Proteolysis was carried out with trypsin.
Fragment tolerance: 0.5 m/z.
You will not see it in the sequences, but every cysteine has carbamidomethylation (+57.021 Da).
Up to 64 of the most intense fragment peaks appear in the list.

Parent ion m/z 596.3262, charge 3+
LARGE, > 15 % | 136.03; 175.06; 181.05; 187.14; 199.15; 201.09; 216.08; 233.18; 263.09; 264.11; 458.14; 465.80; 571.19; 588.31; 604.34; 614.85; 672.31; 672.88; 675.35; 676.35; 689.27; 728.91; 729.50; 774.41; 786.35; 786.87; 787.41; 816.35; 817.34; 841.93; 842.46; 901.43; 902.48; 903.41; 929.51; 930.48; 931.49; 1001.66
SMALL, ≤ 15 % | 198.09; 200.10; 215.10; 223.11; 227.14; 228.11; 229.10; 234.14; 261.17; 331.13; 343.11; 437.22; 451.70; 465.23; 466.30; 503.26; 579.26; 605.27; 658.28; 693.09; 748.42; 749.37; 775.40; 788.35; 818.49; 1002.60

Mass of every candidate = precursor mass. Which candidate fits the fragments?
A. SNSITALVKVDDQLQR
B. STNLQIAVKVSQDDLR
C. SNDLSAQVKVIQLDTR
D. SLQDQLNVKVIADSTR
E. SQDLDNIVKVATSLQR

Answer: E

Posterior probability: 99%
Interpreted peaks: 175.06 is y1, 198.09 is b2-H2O, 216.08 is b2, 331.13 is b3, 451.70 is y8++, 503.26 is y4, 604.34 is y5, 605.27 is y5 isotope, 614.85 is y11++, 672.88 is y12++, 675.35 is y6, 728.91 is y13++, 774.41 is y7, 775.40 is y7 isotope, 786.35 is b7, 786.87 is y14++, 902.48 is y8, 903.41 is y8 isotope, 1001.66 is y9, 1002.60 is y9 isotope